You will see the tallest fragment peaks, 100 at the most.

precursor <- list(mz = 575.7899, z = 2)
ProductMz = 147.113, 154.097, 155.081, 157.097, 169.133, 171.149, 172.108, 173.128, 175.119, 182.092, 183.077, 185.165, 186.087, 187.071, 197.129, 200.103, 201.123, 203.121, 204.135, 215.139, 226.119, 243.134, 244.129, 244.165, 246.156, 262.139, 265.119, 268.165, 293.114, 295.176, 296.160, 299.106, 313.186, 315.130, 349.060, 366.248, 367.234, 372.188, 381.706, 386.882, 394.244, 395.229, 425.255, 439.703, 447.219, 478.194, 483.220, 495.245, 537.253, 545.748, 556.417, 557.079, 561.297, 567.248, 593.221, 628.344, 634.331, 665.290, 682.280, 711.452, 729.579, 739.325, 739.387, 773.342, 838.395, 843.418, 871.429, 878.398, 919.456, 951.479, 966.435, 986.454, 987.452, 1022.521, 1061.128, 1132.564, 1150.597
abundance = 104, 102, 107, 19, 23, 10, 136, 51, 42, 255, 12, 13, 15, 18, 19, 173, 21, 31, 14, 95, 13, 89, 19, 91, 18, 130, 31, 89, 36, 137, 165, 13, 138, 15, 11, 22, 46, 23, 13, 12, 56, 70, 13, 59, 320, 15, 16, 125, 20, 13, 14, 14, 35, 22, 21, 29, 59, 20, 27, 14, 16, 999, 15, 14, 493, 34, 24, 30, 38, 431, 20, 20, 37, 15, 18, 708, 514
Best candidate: QAIVYEGQDK, very high
Calculated mass: 1149.5666 Da | Precursor error: -1.2 ppm | Intensity explained: 57%
Marked peaks:
147.113  y1
262.139  y2
447.219  y4
739.325  y6
838.395  y7
951.479  y8
1022.521  y9
200.103  b2
313.186  b3
244.129  y2-H2O
372.188  y3-H2O
182.092  b2-H2O
183.077  b2-NH3
295.176  b3-H2O
296.160  b3-NH3
394.244  b4-H2O
395.229  b4-NH3
871.429  b8-H2O
986.454  b9-H2O
172.108  a2
186.087  int(GQ)
187.071  int(EG)
265.119  int(YE-CO)
293.114  int(YE)
315.130  int(EGQ)
478.194  int(YEGQ)

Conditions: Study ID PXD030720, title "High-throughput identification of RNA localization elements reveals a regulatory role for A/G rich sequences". The sample originates from Mus musculus. Recorded for this sample: material: RNA pull-down eluate from differentiated neuronal cell lysate; extract: desthiobiotinylated RNA affinity purification. Peptides were generated by digestion with trypsin. Spectrometer: Q Exactive HF. Note that fragments of known charge are reported as if singly charged.